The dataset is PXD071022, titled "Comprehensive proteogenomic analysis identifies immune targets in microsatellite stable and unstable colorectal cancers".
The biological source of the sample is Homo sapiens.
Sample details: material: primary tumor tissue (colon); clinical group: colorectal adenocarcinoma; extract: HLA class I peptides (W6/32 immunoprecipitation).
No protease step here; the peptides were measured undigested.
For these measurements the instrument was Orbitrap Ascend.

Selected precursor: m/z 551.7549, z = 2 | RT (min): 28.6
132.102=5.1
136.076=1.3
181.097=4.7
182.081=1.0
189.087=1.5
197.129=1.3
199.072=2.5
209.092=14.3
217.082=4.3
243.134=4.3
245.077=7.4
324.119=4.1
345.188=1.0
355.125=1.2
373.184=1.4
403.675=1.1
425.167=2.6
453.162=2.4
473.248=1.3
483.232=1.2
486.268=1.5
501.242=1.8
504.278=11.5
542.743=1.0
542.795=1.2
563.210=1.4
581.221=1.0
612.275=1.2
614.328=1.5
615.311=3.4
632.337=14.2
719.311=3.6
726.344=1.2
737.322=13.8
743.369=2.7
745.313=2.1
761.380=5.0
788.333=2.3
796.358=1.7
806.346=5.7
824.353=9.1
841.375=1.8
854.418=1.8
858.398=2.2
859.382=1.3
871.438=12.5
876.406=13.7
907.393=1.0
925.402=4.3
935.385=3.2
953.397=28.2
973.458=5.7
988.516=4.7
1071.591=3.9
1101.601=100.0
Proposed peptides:
1. EPDEQRSEL, probability 99%
Theoretical neutral mass: 1101.4938 Da
Error: +1.3 ppm
Intensity explained: 49%
Order taken from the database: R6-E8
Assignments:
ion	m/z
y1	132.102
y4	504.278
y5	632.337
y6	761.380
y7	876.406
y8	973.458
y2-H2O	243.134
y4-H2O	486.268
y5-H2O	614.328
y5-NH3	615.311
y6-H2O	743.369
y7-H2O	858.398
y7-NH3	859.382
b2-H2O	209.092
b3-H2O	324.119
b4-H2O	453.162
b5-H2O	581.221
b6-H2O	737.322
b7-H2O	824.353
b8-H2O	953.397
internal-SE-CO	189.087
internal-SE-H2O	199.072
internal-SE	217.082
internal-DE	245.077
internal-RSE	373.184
internal-EQRS	501.242